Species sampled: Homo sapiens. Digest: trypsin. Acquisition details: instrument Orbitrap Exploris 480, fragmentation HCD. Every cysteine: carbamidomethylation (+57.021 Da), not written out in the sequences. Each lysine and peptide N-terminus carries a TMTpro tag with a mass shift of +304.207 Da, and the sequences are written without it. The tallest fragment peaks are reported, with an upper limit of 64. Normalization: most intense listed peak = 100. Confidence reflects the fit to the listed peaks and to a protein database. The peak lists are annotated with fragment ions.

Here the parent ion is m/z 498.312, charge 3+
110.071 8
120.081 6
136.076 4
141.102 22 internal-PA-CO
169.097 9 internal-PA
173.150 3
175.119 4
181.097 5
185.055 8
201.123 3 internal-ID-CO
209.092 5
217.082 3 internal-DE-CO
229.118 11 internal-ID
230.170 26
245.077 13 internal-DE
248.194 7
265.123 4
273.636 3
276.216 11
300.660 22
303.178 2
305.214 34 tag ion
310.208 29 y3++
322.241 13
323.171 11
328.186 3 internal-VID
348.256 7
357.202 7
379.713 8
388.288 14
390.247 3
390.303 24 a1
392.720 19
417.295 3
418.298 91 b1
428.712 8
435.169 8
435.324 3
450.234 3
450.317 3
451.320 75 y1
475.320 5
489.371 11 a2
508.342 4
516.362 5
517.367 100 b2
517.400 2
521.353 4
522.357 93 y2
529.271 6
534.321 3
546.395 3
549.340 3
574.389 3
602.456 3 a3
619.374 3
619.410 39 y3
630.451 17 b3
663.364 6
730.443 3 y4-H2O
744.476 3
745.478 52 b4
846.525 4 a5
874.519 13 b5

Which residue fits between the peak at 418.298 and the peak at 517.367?
The step is 99.069; valine (V) has residue mass 99.068 and matches it.

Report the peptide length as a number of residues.
Its length is 8 residues.

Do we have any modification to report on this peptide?
No.

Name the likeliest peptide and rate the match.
{"LVIDEPAK": "confident, 99%"}

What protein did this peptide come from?
Hepatoma-derived growth factor (HDGF, P51858), residues 139 to 146.

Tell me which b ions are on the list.
b1, b2, b3, b4 and b5.

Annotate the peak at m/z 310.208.
The peak at m/z 310.208 is assigned to y3++, which represents the last 3 residues (PAK), charge 2+.